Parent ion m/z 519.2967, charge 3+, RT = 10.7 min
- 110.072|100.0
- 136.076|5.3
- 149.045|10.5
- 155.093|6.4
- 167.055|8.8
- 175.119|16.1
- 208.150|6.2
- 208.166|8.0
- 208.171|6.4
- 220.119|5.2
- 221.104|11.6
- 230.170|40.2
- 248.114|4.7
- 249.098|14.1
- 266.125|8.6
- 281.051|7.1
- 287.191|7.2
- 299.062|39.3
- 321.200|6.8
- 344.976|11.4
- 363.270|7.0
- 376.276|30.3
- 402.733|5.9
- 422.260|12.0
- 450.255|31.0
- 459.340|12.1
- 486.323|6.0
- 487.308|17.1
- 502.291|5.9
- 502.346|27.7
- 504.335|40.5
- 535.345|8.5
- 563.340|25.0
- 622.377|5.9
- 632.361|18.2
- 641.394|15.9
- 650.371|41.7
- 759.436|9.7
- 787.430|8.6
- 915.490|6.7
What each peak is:
* 376.276 = y1 +K[TMT6plex]
* 504.335 = y2 +Q
* 641.394 = y3 +H
* 321.200 = y3^2+
* 287.191 = b1 +[TMT6plex]-G
* 450.255 = b2 +Y
* 563.340 = b3 +I
* 650.371 = b4 +S
* 787.430 = b5 +H
* 915.490 = b6 +Q
* 486.323 = y2-18
* 487.308 = y2-17
* 632.361 = b4-18
* 422.260 = a2
* 535.345 = a3
* 622.377 = a4
* 759.436 = a5
* 266.125 = int(HQ)
* 110.072 = imm(H)
* 136.076 = imm(Y)
* 230.170 = whole tag
Top candidate: [TMT6plex]-GYISHQHQK[TMT6plex]
Est. probability: 0.99
Other candidates: -
Formula: C64[13C]8H112N18[15N]2O18 | Calculated mass: 1554.8673 Da | Precursor error: +0.7 ppm | Backbone bonds with an ion: 8 of 8 | Neutral mass: 1554.868 Da | Order taken from the database: none

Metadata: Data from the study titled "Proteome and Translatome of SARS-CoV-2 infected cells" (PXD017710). Source organism: Homo sapiens. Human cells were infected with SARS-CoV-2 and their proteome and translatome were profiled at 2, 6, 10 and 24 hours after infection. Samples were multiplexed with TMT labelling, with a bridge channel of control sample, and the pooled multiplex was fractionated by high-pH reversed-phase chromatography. Proteolysis: trypsin. Fragmentation: HCD; instrument: Q Exactive HF.